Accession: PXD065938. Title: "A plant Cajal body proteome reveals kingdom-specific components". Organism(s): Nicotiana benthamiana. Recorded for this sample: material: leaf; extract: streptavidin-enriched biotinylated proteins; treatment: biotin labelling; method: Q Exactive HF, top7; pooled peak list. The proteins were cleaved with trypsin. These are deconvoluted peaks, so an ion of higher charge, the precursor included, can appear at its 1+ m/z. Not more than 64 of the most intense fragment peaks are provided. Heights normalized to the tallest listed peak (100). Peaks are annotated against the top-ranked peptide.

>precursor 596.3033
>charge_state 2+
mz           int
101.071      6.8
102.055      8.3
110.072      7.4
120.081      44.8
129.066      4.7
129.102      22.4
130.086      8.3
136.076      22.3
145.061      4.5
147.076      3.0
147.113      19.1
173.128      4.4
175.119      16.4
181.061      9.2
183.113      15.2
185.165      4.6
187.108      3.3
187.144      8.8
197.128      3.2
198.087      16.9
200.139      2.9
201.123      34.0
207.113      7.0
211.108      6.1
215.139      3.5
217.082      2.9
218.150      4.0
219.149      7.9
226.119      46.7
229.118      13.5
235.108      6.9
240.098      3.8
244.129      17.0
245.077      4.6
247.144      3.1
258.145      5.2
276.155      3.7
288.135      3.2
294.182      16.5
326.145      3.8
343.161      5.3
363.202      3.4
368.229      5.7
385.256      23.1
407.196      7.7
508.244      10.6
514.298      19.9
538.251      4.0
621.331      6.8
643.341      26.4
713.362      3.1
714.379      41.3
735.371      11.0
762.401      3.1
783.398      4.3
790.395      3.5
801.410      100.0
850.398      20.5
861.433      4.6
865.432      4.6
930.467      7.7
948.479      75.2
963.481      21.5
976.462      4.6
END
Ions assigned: 102.055 (imm. E) | 120.081 (imm. F) | 145.061 (b2) | 175.119 (y1) | 187.108 (internal SV) | 207.113 (internal FS-CO) | 219.149 (internal VF-CO) | 226.119 (b3-H2O) | 235.108 (internal FS) | 244.129 (b3) | 247.144 (internal VF) | 368.229 (y3-NH3) | 385.256 (y3) | 514.298 (y4) | 643.341 (y5) | 714.379 (y6) | 783.398 (y7-H2O) | 801.410 (y7) | 930.467 (y8-H2O) | 948.479 (y8)
Peptide call: GSVFSAEEPLR - near certain, 99%
Formula: C52H82N14O18; Monoisotopic mass: 1190.5932 Da; Bond coverage: 8 of 10; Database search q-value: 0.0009; Observed mass: 1190.592 Da